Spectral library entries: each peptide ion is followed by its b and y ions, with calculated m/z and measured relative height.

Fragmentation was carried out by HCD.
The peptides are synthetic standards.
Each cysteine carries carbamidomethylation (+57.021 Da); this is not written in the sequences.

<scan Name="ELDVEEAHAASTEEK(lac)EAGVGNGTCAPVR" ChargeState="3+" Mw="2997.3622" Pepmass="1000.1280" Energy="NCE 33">
<peaks>
<ion Mz="175.119" rel_int="100" assignment="y_1"/>
<ion Mz="358.161" rel_int="38" assignment="b_3"/>
<ion Mz="371.240" rel_int="58" assignment="y_3"/>
<ion Mz="994.448" rel_int="52" assignment="b_9"/>
<ion Mz="1065.485" rel_int="50" assignment="b_10"/>
<ion Mz="1511.650" rel_int="44" assignment="b_14"/>
</peaks>
</scan>

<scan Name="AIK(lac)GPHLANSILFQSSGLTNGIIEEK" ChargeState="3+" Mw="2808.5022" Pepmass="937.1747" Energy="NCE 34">
<peaks>
<ion Mz="147.113" rel_int="53" assignment="y_1"/>
<ion Mz="185.128" rel_int="18" assignment="b_2"/>
<ion Mz="276.155" rel_int="32" assignment="y_2"/>
<ion Mz="385.245" rel_int="15" assignment="b_3"/>
<ion Mz="405.198" rel_int="42" assignment="y_3"/>
<ion Mz="487.775" rel_int="12" assignment="b_9++"/>
<ion Mz="518.282" rel_int="81" assignment="y_4"/>
<ion Mz="531.291" rel_int="55" assignment="b_10++"/>
<ion Mz="587.833" rel_int="25" assignment="b_11++"/>
<ion Mz="631.366" rel_int="9" assignment="y_5"/>
<ion Mz="644.375" rel_int="12" assignment="b_12++"/>
<ion Mz="676.378" rel_int="28" assignment="b_6"/>
<ion Mz="688.388" rel_int="31" assignment="y_6"/>
<ion Mz="789.462" rel_int="32" assignment="b_7"/>
<ion Mz="802.430" rel_int="54" assignment="y_7"/>
<ion Mz="860.499" rel_int="33" assignment="b_8"/>
<ion Mz="903.478" rel_int="64" assignment="y_8"/>
<ion Mz="974.542" rel_int="26" assignment="b_9"/>
<ion Mz="1016.562" rel_int="15" assignment="y_9"/>
<ion Mz="1061.568" rel_int="91" assignment="b_20++"/>
<ion Mz="1061.574" rel_int="91" assignment="b_10"/>
<ion Mz="1073.584" rel_int="61" assignment="y_10"/>
<ion Mz="1160.616" rel_int="52" assignment="y_11"/>
<ion Mz="1174.658" rel_int="100" assignment="b_11"/>
<ion Mz="1247.648" rel_int="83" assignment="y_12"/>
<ion Mz="1287.742" rel_int="100" assignment="b_12"/>
<ion Mz="1375.706" rel_int="14" assignment="y_13"/>
<ion Mz="1434.810" rel_int="27" assignment="b_13"/>
<ion Mz="1522.775" rel_int="19" assignment="y_14"/>
</peaks>
</scan>

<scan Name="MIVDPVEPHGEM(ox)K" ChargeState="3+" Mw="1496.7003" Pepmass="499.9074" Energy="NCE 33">
<peaks>
<ion Mz="147.113" rel_int="21" assignment="y_1"/>
<ion Mz="212.099" rel_int="2" assignment="y_3++"/>
<ion Mz="245.132" rel_int="46" assignment="b_2"/>
<ion Mz="294.148" rel_int="17" assignment="y_2"/>
<ion Mz="309.139" rel_int="5" assignment="y_5++"/>
<ion Mz="344.200" rel_int="3" assignment="b_3"/>
<ion Mz="357.666" rel_int="12" assignment="y_6++"/>
<ion Mz="422.187" rel_int="5" assignment="y_7++"/>
<ion Mz="423.191" rel_int="3" assignment="y_3"/>
<ion Mz="459.227" rel_int="2" assignment="b_4"/>
<ion Mz="471.721" rel_int="5" assignment="y_8++"/>
<ion Mz="480.212" rel_int="21" assignment="y_4"/>
<ion Mz="520.247" rel_int="100" assignment="y_9++"/>
<ion Mz="556.280" rel_int="2" assignment="b_5"/>
<ion Mz="577.761" rel_int="14" assignment="y_10++"/>
<ion Mz="617.271" rel_int="17" assignment="y_5"/>
<ion Mz="714.324" rel_int="97" assignment="y_6"/>
<ion Mz="843.367" rel_int="30" assignment="y_7"/>
<ion Mz="942.435" rel_int="18" assignment="y_8"/>
<ion Mz="1039.488" rel_int="29" assignment="y_9"/>
<ion Mz="1154.515" rel_int="7" assignment="y_10"/>
</peaks>
</scan>

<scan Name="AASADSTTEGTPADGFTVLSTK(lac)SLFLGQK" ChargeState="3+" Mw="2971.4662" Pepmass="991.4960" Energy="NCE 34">
<peaks>
<ion Mz="143.081" rel_int="12" assignment="b_2"/>
<ion Mz="147.113" rel_int="26" assignment="y_1"/>
<ion Mz="230.114" rel_int="15" assignment="b_3"/>
<ion Mz="275.171" rel_int="9" assignment="y_2"/>
<ion Mz="301.151" rel_int="4" assignment="b_4"/>
<ion Mz="332.193" rel_int="79" assignment="y_3"/>
<ion Mz="416.178" rel_int="16" assignment="b_5"/>
<ion Mz="445.277" rel_int="68" assignment="y_4"/>
<ion Mz="496.792" rel_int="5" assignment="y_8++"/>
<ion Mz="503.210" rel_int="7" assignment="b_6"/>
<ion Mz="592.345" rel_int="68" assignment="y_5"/>
<ion Mz="604.257" rel_int="4" assignment="b_7"/>
<ion Mz="705.305" rel_int="4" assignment="b_8"/>
<ion Mz="705.429" rel_int="28" assignment="y_6"/>
<ion Mz="792.461" rel_int="83" assignment="y_7"/>
<ion Mz="834.348" rel_int="16" assignment="b_9"/>
<ion Mz="849.477" rel_int="5" assignment="y_15++"/>
<ion Mz="891.369" rel_int="10" assignment="b_10"/>
<ion Mz="992.578" rel_int="38" assignment="y_8"/>
<ion Mz="1093.625" rel_int="48" assignment="y_9"/>
<ion Mz="1160.507" rel_int="8" assignment="b_13"/>
<ion Mz="1180.657" rel_int="100" assignment="y_10"/>
<ion Mz="1275.534" rel_int="6" assignment="b_14"/>
<ion Mz="1293.741" rel_int="64" assignment="y_11"/>
<ion Mz="1332.555" rel_int="13" assignment="b_15"/>
<ion Mz="1392.810" rel_int="16" assignment="y_12"/>
<ion Mz="1493.857" rel_int="14" assignment="y_13"/>
</peaks>
</scan>